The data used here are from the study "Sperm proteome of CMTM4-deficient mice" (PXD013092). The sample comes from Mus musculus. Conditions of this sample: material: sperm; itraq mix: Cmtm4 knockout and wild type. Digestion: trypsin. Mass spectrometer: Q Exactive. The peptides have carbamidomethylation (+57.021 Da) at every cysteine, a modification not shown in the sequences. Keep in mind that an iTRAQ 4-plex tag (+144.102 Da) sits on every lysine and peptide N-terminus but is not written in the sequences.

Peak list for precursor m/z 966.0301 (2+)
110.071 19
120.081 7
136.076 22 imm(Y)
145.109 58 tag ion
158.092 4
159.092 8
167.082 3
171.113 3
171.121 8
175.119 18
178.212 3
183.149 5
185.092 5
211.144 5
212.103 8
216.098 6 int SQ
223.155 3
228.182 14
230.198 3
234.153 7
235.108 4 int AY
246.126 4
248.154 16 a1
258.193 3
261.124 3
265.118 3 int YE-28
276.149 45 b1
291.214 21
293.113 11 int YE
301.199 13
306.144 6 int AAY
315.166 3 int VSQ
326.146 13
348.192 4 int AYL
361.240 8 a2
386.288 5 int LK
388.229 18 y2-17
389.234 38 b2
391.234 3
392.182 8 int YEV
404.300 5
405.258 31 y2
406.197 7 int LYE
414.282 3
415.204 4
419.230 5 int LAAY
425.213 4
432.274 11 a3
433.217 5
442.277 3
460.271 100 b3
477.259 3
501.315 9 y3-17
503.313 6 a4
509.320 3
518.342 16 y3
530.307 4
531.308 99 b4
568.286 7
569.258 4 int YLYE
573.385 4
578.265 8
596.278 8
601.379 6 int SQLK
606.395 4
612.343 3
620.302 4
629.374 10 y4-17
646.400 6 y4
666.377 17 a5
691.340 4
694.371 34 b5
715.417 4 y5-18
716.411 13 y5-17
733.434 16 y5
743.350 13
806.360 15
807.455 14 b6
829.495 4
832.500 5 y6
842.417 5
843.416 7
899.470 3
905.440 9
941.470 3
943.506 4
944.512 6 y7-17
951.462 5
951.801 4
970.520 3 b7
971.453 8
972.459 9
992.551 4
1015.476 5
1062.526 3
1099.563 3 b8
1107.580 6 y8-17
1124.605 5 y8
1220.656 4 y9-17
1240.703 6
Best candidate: MLAAYLYEVSQLKN
Match probability: 99%
Not ruled out: none in contention
Calculated mass: 1930.0478 Da
Share of listed intensity explained: 66%
Bonds covered: 12 of 13
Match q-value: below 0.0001
Source protein: Cytosolic non-specific dipeptidase (Cndp2, Q9D1A2)
Protein positions: 462-475
Taxon: Mus musculus
Precursor neutral mass: 1930.046 Da
Residues whose order the peaks leave open: K13-N14